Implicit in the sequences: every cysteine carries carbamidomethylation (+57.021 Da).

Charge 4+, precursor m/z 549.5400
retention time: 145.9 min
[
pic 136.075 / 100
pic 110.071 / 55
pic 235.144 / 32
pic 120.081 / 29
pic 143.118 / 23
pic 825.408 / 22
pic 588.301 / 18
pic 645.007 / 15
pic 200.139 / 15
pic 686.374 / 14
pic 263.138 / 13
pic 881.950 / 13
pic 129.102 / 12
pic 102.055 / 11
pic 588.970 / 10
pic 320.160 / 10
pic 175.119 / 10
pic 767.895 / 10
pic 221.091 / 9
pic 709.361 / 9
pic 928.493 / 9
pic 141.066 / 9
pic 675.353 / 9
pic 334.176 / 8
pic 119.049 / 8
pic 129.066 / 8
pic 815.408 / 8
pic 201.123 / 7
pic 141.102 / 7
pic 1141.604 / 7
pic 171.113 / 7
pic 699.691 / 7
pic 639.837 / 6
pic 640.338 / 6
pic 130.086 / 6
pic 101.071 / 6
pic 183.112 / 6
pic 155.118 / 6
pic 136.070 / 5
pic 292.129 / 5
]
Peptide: VYGLLDGQAHNVLEHFINR
Reliability: 99%
Modifications: none; Chemical formula: C99H151N29O28; Mass error: +1.2 ppm; Bond coverage: 12 of 18; Protein: Innexin (Bma-inx-13, A0A4E9FKJ5); Location: 314-332; Precursor neutral mass: 2194.131 Da; Order not shown by the fragments: V1-Y2, G7-Q8, N11-V12, H15-N18
Fragment matches: y(1) +R at 175.119 | y(5) at 686.374 | y(6) +E at 815.408 | y(7) +L at 928.493 | y(9) +NV at 1141.604 | y(10) 2+ +H at 639.837 | y(11) 2+ +A at 675.353 | y(13) 2+ +GQ at 767.895 | y(14) 2+ +D at 825.408 | y(15) 2+ +L at 881.950 | y(15) 3+ at 588.301 | y(17) 3+ +GL at 645.007 | b(2) +VY at 263.138 | b(3) +G at 320.160 | a(2) at 235.144 | int GL-CO at 143.118 | int GL at 171.113 | int YG at 221.091 | int YGL at 334.176 | imm Q at 101.071 | imm E at 102.055 | imm H at 110.071 | imm F at 120.081 | imm Y at 136.075 | y(10) 2+ iso1 at 640.338

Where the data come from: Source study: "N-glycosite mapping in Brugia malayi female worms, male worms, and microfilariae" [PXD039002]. Sample from Brugia malayi. Recorded for this sample: material: microfilariae; time: microfilariae; treatment: PNGase F deglycosylation in 18O water; extract: total tryptic peptides (no enrichment). The peptides result from digestion with trypsin. Instrument: Q Exactive (fragmentation by HCD).